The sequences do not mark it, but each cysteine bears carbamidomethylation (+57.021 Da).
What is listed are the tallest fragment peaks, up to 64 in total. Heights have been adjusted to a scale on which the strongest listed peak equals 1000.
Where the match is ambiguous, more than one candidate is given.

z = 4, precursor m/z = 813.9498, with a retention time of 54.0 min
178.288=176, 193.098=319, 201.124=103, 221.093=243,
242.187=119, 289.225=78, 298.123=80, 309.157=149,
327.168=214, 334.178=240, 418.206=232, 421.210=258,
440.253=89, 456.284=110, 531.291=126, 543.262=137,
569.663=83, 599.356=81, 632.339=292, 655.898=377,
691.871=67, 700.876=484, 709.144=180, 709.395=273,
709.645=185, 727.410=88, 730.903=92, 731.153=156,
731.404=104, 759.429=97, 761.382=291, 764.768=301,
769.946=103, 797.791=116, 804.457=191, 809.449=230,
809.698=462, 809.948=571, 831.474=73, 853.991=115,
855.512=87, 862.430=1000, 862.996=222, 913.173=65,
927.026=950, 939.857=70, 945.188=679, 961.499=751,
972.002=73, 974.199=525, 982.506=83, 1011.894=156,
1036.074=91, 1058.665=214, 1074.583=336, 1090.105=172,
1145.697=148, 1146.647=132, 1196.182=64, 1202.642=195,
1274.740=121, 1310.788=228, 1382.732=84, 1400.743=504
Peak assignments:
int. VT 201.124
int. IK 242.187
int. QPT-H2O 309.157
int. QPT 327.168
y3 418.206
int. PTQL 440.253
b4 456.284
y4 531.291
int. PMSVQ 543.262
b11^2 599.356
y5 632.339
b12^2 655.898
y12-H2O^2 691.871
y12^2 700.876
y6 761.382
b21^3 764.768
b14^2 769.946
b22^3 797.791
b15-H2O^2 804.457
precursor-H2O^4 809.449
precursor-NH3^4 809.698
precursor-NH3^4 13C 809.948
b23^3 831.474
b16-H2O^2 853.991
y7 862.430
b16^2 862.996
b17^2 927.026
y8 961.499
y17^2 972.002
y9 1074.583
b20^2 1090.105
b21^2 1146.647
b22^2 1196.182
y10 1202.642
b12 1310.788
y12-H2O 1382.732
y12 1400.743
Putative peptide: KVDIKPFAIQGLPMSVQPTQLVTETLNER
Match confidence: secure, 99%
Mass error: +3.5 ppm
Matched intensity: 67%
Bond coverage: 14 of 28
Measured neutral mass: 3251.770 Da

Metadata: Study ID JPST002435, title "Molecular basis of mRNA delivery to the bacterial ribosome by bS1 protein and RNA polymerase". Sample species: Escherichia coli. Conditions of this sample: fraction: peptide SEC fraction 5. Digestion was done with trypsin. The peptide ions were fragmented by HCD; the mass spectrometer was Orbitrap Fusion Lumos.